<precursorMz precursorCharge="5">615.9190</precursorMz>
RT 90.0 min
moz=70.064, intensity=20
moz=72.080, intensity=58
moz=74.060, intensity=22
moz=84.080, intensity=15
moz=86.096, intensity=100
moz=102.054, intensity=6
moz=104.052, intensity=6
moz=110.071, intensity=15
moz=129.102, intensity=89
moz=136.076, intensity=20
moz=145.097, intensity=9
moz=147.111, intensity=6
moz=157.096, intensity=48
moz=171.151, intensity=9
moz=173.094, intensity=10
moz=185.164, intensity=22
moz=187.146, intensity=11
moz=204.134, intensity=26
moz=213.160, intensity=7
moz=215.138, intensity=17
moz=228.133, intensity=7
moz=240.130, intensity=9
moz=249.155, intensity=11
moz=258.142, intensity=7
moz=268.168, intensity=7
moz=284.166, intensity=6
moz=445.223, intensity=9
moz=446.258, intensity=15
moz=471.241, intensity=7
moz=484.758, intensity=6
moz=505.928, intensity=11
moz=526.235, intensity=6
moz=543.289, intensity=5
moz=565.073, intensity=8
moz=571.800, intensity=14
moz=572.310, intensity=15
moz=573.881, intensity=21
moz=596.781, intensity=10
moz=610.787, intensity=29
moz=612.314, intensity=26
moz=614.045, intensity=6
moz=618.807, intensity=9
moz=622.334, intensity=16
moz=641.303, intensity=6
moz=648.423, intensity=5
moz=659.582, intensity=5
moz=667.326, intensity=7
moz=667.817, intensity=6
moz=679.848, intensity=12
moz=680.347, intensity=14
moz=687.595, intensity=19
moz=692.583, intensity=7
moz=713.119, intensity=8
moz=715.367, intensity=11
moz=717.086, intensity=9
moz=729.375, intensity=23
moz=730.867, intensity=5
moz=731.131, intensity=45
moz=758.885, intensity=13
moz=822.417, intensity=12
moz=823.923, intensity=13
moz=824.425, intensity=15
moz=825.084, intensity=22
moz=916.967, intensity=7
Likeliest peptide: GVATLYPETIHIVTLADTGVEKPADLEGK + a calcium ion in place of two protons (+37.947 Da) (site open)
How sure: 0.90
Observed mass: 3074.559 Da
Identified fragments:
70.064 immonium P
72.080 immonium V
74.060 y1++
84.080 immonium K-NH3
86.096 immonium L/I
102.054 immonium E
110.071 immonium H
129.102 a2
136.076 immonium Y
147.111 y1
157.096 b2
185.164 internal-IV-CO
204.134 y2
213.160 internal-IV
215.138 internal-TL
228.133 b3
258.142 internal-EK
446.258 y4
484.758 y9-H2O++
543.289 y10++
571.800 y11++
610.787 b11++
612.314 parent-H2O^5
622.334 y12++
667.326 b12++
679.848 y13++
680.347 y13++ iso1
715.367 y14++
729.375 y7
822.417 y16++
823.923 b15++
824.425 y23+++
916.967 b17++

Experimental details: In terms of species, the sample is from Haloferax mediterranei ATCC 33500. The sample: strain: R-4 (ATCC 33500); material: membrane fraction (detergent micelles); genotype: wild type; treatment: anaerobic with 50 mM nitrate (denitrifying); time: 6 days anaerobic incubation; medium: 20% salt water with 0.5% yeast extract; extract: Triton X-100 solubilised membrane proteins; method: reversed-phase peptide LC, positive ESI QTOF, Auto MS/MS. Digestion of the proteins employed trypsin. Fragmentation was carried out by CID.